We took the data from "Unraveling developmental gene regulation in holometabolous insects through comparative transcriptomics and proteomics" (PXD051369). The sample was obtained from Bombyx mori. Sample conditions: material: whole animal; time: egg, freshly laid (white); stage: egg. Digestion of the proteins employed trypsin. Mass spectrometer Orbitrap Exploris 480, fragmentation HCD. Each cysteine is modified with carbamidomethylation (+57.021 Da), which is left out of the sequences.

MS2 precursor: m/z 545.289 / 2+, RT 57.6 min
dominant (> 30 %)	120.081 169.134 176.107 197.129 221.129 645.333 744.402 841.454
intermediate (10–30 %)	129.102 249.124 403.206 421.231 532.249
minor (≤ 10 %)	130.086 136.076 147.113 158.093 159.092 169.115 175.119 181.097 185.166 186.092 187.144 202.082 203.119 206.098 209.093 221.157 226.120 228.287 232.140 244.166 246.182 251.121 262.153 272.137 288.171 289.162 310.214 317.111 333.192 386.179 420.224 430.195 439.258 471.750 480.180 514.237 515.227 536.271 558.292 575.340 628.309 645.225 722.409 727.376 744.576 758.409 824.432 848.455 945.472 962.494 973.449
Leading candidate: FTPVLENNR (confidence 0.99)
Modifications: none; Theoretical neutral mass: 1088.5615 Da; Matched intensity: 76%; Backbone bonds with an ion: 8 of 8; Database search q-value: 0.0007; Observed mass: 1088.563 Da; Order taken from the database: none
Marked peaks:
ion	m/z
y1+	175.119
y2+	289.162
y3+	403.206
y4+	532.249
y5+	645.333
y6+	744.402
y7+	841.454
y7++	421.231
y8++	471.750
b2+	249.124
y1-NH3+	158.093
y2-NH3+	272.137
y3-NH3+	386.179
y4-H2O+	514.237
y4-NH3+	515.227
y5-NH3+	628.309
y6-NH3+	727.376
y7-NH3+	824.432
a2+	221.129
PV-CO internal	169.134
PV internal	197.129
PVL internal	310.214
PVLE internal	439.258
imm(F)	120.081